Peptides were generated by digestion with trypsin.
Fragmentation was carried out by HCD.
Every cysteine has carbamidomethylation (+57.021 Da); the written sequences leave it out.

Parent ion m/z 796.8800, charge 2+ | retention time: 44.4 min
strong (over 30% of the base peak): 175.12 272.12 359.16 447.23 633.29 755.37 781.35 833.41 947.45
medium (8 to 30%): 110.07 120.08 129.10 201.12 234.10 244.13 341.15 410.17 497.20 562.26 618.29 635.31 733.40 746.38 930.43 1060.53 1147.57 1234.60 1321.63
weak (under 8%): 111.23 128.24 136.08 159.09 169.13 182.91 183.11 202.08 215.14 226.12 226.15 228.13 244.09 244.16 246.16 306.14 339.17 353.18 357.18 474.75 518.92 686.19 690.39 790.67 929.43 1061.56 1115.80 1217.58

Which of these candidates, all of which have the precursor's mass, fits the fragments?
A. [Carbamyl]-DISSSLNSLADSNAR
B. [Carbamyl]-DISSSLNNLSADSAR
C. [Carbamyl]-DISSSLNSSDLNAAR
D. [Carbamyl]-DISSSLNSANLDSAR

A. The b and y ion matches total 13 for A, 10 for B, 11 for C and 11 for D.

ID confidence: near certain
Fragment matches: 175.12 is y1; 183.11 is int. IS-H2O; 201.12 is int. IS; 202.08 is int. NS; 228.13 is int. LN; 244.13 is a2; 246.16 is y2; 272.12 is b2; 341.15 is b3-H2O; 359.16 is b3; 447.23 is y4; 562.26 is y5; 633.29 is y6; 746.38 is y7; 833.41 is y8; 930.43 is y9-NH3; 947.45 is y9; 1147.57 is y11; 1217.58 is y12-NH3; 1234.60 is y12; 1321.63 is y13